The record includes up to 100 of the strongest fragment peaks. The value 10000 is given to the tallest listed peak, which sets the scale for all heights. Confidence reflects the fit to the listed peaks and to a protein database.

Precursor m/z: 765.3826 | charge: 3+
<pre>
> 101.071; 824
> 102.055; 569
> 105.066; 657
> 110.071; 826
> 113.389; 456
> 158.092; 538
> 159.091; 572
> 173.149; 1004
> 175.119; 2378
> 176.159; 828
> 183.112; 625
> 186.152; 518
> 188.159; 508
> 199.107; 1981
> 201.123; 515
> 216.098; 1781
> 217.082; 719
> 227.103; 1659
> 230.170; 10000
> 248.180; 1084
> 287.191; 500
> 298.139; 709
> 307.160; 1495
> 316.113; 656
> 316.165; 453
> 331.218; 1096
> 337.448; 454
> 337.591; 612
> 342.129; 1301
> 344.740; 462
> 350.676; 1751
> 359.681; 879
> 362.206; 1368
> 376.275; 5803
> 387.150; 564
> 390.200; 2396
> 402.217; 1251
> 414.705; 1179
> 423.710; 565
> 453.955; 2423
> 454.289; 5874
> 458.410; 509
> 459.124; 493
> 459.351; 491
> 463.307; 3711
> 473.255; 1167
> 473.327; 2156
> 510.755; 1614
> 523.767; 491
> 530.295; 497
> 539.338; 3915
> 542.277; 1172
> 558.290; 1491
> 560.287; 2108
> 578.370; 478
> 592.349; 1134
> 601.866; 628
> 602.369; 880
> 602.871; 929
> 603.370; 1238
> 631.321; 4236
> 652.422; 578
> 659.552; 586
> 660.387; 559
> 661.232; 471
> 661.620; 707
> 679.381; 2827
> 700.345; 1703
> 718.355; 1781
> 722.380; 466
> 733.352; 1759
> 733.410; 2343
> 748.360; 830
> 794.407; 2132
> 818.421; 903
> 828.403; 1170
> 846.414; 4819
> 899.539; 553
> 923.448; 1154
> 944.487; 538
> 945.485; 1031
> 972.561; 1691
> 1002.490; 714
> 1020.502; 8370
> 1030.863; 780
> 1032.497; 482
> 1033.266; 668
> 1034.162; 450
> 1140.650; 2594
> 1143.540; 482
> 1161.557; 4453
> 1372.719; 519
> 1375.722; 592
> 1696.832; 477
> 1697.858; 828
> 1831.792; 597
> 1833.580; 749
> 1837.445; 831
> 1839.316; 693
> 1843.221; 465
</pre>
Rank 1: (tmt)-GDASASQVTDIPEDSESK(tmt) 99%
Chemical formula: C89[13C]8H158N22[15N]2O39; Calculated mass: 2293.1327 Da; Error: -2.9 ppm; Intensity explained: 48%; Backbone bonds with an ion: 16 of 17; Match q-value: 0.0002; Species: Mus musculus; Measured neutral mass: 2293.126 Da; Stretches of unproven order: T9-D10
Interpreted peaks: 101.071 Imm-Q, 102.055 Imm-E, 230.170 intact tag, 287.191 b1, 342.129 int. PED, 376.275 y1, 402.217 b2, 463.307 y2, 473.255 b3, 510.755 y7^2, 542.277 b4-18, 558.290 y8-18^2, 560.287 b4, 592.349 y3, 631.321 b5, 679.381 y4, 700.345 b6-18, 718.355 b6, 794.407 y5, 818.421 a7, 828.403 b7-18, 846.414 b7, 923.448 y6, 945.485 b8, 1002.490 y7-18, 1020.502 y7, 1143.540 b10-18, 1161.557 b10

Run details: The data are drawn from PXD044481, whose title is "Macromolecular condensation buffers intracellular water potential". The specimen is from Mus musculus. The sample: material: primary lung fibroblasts; tmt channels: control, hypoosmotic, hyperosmotic, low temperature, high temperature (duplicates) mixed in one run. Digestion protease: trypsin. Tandem mass spectra were obtained on Q Exactive by means of HCD fragmentation.